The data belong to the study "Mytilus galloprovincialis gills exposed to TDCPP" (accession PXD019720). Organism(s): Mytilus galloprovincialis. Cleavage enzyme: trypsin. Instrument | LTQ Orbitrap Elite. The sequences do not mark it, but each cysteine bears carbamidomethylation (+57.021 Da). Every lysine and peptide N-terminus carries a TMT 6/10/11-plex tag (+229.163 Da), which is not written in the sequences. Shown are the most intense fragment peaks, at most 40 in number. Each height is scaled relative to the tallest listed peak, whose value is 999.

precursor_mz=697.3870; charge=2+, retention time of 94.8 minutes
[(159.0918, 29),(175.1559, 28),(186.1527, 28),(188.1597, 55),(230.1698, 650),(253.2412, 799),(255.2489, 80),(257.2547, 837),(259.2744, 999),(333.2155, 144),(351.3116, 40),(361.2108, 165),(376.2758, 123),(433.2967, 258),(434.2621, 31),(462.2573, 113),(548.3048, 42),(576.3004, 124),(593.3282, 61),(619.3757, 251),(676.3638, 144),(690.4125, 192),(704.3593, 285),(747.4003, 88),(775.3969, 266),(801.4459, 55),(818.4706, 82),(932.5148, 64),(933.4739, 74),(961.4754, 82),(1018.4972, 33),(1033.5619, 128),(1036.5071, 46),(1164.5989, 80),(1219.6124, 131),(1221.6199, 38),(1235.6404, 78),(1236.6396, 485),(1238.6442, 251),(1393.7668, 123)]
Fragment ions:
376.2758: y1
433.2967: y2
619.3757: y3
690.4125: y4
818.4706: y5
932.5148: y6
1033.5619: y7
361.2108: b1
462.2573: b2
576.3004: b3
704.3593: b4
775.3969: b5
961.4754: b6
1018.4972: b7
801.4459: y5-NH3
333.2155: a1
434.2621: a2
548.3048: a3
676.3638: a4
747.4003: a5
1393.7668: parent
159.0918: imm W
230.1698: tag ion
Candidate sequences: {"MTNQAWGK": "99%"}
Modifications: only the fixed ones
Theoretical neutral mass: 1392.7590 Da
Share of listed intensity explained: 46%
Cleavages seen: 7 of 7
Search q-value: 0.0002
Species: Mytilus galloprovincialis
Residues whose order the peaks leave open: none